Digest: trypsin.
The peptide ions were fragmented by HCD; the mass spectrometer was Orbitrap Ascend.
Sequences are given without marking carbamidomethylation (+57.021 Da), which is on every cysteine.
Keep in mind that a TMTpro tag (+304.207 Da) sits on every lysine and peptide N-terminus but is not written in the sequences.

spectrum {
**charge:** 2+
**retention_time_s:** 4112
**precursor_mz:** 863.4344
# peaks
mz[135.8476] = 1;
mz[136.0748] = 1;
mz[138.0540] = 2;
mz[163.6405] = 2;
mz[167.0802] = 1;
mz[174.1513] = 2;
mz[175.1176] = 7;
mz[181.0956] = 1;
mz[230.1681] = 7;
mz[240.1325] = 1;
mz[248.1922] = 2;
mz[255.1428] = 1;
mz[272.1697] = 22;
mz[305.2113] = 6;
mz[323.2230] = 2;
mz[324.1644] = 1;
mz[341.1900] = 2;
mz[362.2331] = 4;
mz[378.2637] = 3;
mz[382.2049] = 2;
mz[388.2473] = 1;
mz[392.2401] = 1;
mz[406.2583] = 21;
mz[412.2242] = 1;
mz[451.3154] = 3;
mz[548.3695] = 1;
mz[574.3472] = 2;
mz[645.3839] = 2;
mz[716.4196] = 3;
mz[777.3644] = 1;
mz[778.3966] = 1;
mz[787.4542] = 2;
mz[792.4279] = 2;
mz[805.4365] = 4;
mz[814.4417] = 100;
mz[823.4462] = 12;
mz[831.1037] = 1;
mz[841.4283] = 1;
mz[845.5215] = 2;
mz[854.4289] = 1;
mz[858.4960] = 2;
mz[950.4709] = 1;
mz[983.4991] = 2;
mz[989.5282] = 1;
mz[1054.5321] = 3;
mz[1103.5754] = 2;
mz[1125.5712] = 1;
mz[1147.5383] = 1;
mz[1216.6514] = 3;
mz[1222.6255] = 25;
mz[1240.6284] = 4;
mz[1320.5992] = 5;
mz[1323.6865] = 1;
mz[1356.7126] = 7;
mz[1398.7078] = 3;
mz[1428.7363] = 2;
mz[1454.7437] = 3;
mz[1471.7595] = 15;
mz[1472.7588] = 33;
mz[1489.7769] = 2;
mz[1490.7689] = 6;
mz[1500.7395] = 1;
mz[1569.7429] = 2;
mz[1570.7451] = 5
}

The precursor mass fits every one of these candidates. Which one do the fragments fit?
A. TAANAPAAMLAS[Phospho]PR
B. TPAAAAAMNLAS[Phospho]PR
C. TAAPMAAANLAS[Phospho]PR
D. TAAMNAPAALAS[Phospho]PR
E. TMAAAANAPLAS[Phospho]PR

B. Series b and y, matched ions: 6 for A, 12 for B, 8 for C, 6 for D and 6 for E.

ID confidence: very high
Fragment annotation: y1 = 175.1176, y2 = 272.1697, y13 = 1320.5992, b1 = 406.2583, b3 = 574.3472, b4 = 645.3839, b5 = 716.4196, b6 = 787.4542, b7 = 858.4960, b8 = 989.5282, b9 = 1103.5754, b10 = 1216.6514, y2-NH3 = 255.1428, y3-H3PO4 = 341.1900, y4-H3PO4 = 412.2242, y8-H3PO4 = 841.4283, y10-H3PO4 = 983.4991, y11-H3PO4 = 1054.5321, y12-H3PO4 = 1125.5712, y13-H3PO4 = 1222.6255, b12-H3PO4 = 1356.7126, a1 = 378.2637, p-H3PO4^2 = 814.4417, p-H2O^2 = 854.4289, int(PAA) = 240.1325, int(PAAAA) = 382.2049, whole tag = 305.2113